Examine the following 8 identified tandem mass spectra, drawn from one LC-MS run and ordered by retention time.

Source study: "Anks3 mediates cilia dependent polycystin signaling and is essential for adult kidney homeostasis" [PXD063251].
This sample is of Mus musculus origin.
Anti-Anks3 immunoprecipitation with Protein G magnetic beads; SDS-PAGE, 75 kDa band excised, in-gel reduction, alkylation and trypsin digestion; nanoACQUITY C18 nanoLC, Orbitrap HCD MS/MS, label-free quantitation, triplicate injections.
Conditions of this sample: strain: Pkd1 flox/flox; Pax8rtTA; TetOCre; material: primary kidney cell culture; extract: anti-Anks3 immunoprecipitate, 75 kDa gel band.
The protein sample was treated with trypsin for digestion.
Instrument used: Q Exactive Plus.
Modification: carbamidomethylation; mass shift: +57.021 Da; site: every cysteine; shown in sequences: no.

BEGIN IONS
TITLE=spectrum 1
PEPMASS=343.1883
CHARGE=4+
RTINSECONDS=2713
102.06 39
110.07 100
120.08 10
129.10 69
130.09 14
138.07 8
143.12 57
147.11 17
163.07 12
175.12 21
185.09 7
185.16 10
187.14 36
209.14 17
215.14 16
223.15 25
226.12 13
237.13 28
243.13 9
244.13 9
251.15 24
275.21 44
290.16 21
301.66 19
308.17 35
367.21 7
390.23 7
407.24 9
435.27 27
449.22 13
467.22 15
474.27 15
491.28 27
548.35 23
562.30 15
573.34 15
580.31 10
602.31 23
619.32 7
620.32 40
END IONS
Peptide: GIHVETLETDKK (firm, 99%)
What each peak is: immonium H (110.07) | y1-H2O (129.10) | a2 (143.12) | y2 (275.21) | y5 (620.32) | immonium E (102.06) | int(TL-CO) (187.14) | b3 (308.17) | int(HV) (237.13) | y4 (491.28) | int(IH-CO) (223.15) | int(IH) (251.15) | y5-H2O (602.31) | b3-H2O (290.16) | y5-H2O 2+ (301.66) | y1 (147.11) | int(HV-CO) (209.14) | int(TL) (215.14) | int(HVET) (467.22) | y1-NH3 (130.09) | int(LE) (243.13) | int(DK) (244.13) | b4 (407.24) | y3 (390.23) | b6-H2O (619.32) | y6 2+ (367.21)

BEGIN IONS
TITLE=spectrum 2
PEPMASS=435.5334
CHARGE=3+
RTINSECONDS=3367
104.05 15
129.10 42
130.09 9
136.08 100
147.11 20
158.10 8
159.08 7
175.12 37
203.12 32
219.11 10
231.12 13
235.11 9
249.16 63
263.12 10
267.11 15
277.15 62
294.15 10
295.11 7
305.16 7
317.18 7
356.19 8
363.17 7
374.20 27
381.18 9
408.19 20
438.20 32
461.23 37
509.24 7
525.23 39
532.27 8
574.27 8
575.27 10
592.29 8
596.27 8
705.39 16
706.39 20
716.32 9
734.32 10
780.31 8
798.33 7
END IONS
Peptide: LYMVSDASGSM[Oxidation]K (firm, 99%)
What each peak is: immonium Y (136.08) | a2 (249.16) | b2 (277.15) | y1-H2O (129.10) | y5 (525.23) | y5-CH4SO (461.23) | int(MV-CO) (203.12) | y4 (438.20) | y4-CH4SO (374.20) | b3 (408.19) | y1 (147.11) | immonium M (104.05) | int(YM-CO) (267.11) | int(MV) (231.12) | y5 2+ (263.12) | y2 (294.15) | y8-CH4SO (734.32) | y3 (381.18) | y1-NH3 (130.09) | y8-H2O (780.31) | y6 (596.27) | y6-CH4SO (532.27) | int(YM) (295.11) | int(AS) (159.08) | y3-H2O (363.17) | y3-CH4SO (317.18) | y8 (798.33)

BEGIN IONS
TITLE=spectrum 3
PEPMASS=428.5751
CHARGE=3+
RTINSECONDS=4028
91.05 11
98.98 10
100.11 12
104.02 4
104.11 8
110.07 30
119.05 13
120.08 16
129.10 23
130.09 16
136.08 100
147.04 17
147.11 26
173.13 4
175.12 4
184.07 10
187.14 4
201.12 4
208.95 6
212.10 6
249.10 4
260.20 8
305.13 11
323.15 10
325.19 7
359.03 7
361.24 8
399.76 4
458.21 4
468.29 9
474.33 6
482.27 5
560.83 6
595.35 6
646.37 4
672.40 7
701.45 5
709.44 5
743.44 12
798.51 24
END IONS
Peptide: YGQHPNIITLK (firm, 99%)
What each peak is: immonium Y (136.08) | immonium H (110.07) | y1 (147.11) | y7 (798.51) | y1-H2O (129.10) | y1-NH3 (130.09) | int(GQH) (323.15) | y8 2+ (468.29) | y3 (361.24) | y2 (260.20) | int(PNI) (325.19) | y4 (474.33) | int(PN) (212.10) | y10 2+ (560.83) | y6 (701.45) | y7 2+ (399.76)

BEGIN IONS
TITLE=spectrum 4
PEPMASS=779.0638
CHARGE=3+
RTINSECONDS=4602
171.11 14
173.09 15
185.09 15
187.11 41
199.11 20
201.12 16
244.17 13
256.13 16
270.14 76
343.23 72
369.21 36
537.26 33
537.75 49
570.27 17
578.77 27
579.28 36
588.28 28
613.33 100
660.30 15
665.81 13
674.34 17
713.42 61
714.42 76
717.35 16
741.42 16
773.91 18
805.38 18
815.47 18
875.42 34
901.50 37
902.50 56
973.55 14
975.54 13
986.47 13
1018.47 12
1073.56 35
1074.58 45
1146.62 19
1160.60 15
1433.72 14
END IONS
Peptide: TPAVSSFNANTTATASTPATTPVK (good, 90%)
What each peak is: b3 (270.14) | y3 (343.23) | y7 (713.42) | y9 (901.50) | b4 (369.21) | b9 (875.42) | b2 (199.11) | a2 (171.11)

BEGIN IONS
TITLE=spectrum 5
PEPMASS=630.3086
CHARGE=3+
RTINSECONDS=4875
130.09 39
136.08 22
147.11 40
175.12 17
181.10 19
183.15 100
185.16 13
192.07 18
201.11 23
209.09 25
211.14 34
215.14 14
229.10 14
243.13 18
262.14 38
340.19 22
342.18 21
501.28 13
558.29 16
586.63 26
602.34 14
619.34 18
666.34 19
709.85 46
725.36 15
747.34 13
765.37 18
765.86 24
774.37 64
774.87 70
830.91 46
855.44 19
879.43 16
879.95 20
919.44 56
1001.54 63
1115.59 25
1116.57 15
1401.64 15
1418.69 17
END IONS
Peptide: MPIESSENPERPFLDK (firm, 99%)
What each peak is: int(PI-CO) (183.15) | y13 2+ 13C (774.87) | y13 2+ (774.37) | y8 (1001.54) | y14 2+ (830.91) | y12 2+ (709.85) | y1 (147.11) | y1-NH3 (130.09) | y2 (262.14) | int(PI) (211.14) | y15 3+ (586.63) | y9 (1115.59) | y13-NH3 2+ (765.86) | a2 (201.11) | int(PIE) (340.19) | b3 (342.18) | y11 2+ (666.34) | y13-H2O 2+ (765.37) | y5 (619.34) | int(IE) (243.13) | y12 (1418.69) | y9 2+ (558.29) | y15 2+ (879.43) | int(IE-CO) (215.14) | b2 (229.10) | y8 2+ (501.28)

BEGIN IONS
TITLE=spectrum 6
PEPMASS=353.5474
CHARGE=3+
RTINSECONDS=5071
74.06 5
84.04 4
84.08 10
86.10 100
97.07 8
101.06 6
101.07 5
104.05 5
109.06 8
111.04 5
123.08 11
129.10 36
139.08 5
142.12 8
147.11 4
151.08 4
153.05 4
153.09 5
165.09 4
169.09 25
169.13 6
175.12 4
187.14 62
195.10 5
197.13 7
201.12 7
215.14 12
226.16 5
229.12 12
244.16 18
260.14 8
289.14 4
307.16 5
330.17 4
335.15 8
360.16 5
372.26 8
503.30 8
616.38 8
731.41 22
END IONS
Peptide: LTLDLMKPK (firm, 99%)
What each peak is: immonium L/I (86.10) | a2 (187.14) | y1-H2O (129.10) | y6 (731.41) | y2 (244.16) | int(LD) (229.12) | b2 (215.14) | immonium K-NH3 (84.08) | y3 (372.26) | int(MK) (260.14) | y4 (503.30) | y5 (616.38) | b2-H2O (197.13) | int(LD-CO) (201.12) | immonium M (104.05) | y1 2+ (74.06) | y2-H2O (226.16) | int(DLM) (360.16) | int(TLD) (330.17) | y1 (147.11)

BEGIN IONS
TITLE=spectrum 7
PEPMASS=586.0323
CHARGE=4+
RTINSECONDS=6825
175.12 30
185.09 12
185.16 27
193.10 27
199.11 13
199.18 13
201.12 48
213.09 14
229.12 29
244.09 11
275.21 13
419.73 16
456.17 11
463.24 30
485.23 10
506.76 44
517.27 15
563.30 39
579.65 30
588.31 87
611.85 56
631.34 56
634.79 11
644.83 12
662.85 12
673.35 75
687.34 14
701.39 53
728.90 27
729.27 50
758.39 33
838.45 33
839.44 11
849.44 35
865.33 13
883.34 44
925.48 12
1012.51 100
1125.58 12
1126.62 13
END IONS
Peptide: DPDQTDGPGLGYLSSHIANVER (firm, 98%)
What each peak is: y9 (1012.51) | y5 (588.31) | y12 2+ (673.35) | y6 (701.39) | b7 (729.27) | int(LS) (201.12) | b9 (883.34) | y9 2+ (506.76) | y10 2+ (563.30) | y14 2+ (758.39) | y7 (838.45) | y1 (175.12) | y8 2+ (463.24) | int(VE) (229.12) | y7 2+ (419.73) | y4 (517.27) | b2 (213.09) | b9-H2O (865.33) | y8 (925.48) | a2 (185.09) | y11 2+ (644.83) | b4 (456.17) | int(DQ) (244.09)

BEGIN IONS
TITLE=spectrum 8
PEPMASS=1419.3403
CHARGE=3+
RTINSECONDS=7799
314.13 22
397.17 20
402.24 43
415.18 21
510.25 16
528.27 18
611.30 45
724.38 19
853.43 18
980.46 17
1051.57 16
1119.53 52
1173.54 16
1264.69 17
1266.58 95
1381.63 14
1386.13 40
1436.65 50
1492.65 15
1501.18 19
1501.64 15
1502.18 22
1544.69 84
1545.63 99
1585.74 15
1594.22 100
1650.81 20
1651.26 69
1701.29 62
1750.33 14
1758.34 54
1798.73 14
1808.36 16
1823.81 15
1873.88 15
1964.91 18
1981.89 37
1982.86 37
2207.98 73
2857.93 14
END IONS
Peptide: VVEPSETLTIVSETPTEVHPEPSPSTMDFPESSTTDVQR (good, 90%)
What each peak is: y29 2+ (1594.22) | y11 (1266.58) | y28 2+ (1544.69) | y20 (2207.98) | y31 2+ (1701.29) | y10 (1119.53) | y26 2+ (1436.65) | y3 (402.24) | y25 2+ (1386.13) | y18 (1981.89) | int(EPS) (314.13) | int(PSET) (415.18) | y27 2+ (1501.18) | int(PSETL) (528.27) | y36 2+ (1964.91) | b10-H2O (1051.57) | y33 2+ (1808.36) | y27-NH3 2+ (1492.65) | y12 (1381.63)